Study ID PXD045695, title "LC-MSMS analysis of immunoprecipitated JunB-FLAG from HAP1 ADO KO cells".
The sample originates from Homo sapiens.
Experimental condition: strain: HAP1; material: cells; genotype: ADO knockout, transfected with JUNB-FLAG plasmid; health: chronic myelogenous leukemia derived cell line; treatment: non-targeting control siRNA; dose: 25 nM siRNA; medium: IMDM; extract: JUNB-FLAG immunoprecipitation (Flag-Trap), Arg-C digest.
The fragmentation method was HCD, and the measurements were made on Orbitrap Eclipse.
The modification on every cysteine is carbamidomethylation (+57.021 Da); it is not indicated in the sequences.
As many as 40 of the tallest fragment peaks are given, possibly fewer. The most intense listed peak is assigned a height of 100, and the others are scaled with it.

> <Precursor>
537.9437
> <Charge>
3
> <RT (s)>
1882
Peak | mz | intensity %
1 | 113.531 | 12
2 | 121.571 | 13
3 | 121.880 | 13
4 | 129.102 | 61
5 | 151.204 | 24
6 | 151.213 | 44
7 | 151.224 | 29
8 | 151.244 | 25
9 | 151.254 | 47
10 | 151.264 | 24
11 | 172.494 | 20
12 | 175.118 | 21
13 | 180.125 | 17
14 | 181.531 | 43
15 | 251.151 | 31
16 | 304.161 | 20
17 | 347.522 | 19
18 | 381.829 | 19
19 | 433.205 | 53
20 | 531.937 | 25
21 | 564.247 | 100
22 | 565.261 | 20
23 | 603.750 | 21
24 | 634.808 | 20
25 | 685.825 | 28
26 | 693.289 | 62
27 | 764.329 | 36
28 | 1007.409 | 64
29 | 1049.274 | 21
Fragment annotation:
175.12 → y1 +R
304.16 → y2 +E
433.21 → y3 +E
564.25 → y4 +M
693.29 → y5 +E
764.33 → y6 +A
1007.41 → y9 +GGE
685.83 → y12²⁺ +LHL
531.94 → precursor-H2O³⁺
251.15 → internal-LH
Match: LKLHLGGEAEMEER
Est. probability: 0.98
Formula: C68H114N20O23S
Calculated mass: 1610.8086 Da
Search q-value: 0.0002
Protein match: LanC-like protein 2 (LANCL2, Q9NS86)
Position in protein: 9-22
Taxon: Homo sapiens
Precursor neutral mass: 1610.809 Da